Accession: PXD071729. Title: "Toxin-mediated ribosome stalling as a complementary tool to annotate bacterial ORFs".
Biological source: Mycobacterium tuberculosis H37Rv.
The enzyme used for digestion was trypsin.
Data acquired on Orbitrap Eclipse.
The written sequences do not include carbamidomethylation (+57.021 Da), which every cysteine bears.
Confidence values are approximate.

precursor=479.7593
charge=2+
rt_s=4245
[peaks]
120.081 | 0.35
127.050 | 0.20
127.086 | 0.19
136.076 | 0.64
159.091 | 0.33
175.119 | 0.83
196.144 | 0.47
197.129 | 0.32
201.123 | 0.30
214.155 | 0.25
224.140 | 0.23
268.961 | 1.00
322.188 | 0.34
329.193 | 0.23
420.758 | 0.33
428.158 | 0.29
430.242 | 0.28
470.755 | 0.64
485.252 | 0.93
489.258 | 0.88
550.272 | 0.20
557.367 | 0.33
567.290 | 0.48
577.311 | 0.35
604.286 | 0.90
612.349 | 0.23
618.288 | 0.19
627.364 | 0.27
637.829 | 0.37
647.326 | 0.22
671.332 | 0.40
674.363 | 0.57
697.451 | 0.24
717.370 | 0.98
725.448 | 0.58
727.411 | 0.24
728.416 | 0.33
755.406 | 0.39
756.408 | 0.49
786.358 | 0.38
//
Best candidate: QLLDWQR
Conf.: confident, 99%
Mods: none
Theoretical neutral mass: 957.5032 Da
Error: +0.9 ppm
Cleavages seen: 4 of 6
Source protein: Bifunctional (p)ppGpp synthase/hydrolase RelA (relA, P9WHG9)
Species: Mycobacterium tuberculosis
Measured neutral mass: 957.504 Da
Residues whose order the peaks leave open: Q1-L2, W5-Q6
Assignments:
y1 +R	175.119
y3 +WQ	489.258
y4 +D	604.286
y5 +L	717.370
b2-18	224.140
a2	214.155
precursor-18^2+	470.755
immonium W	159.091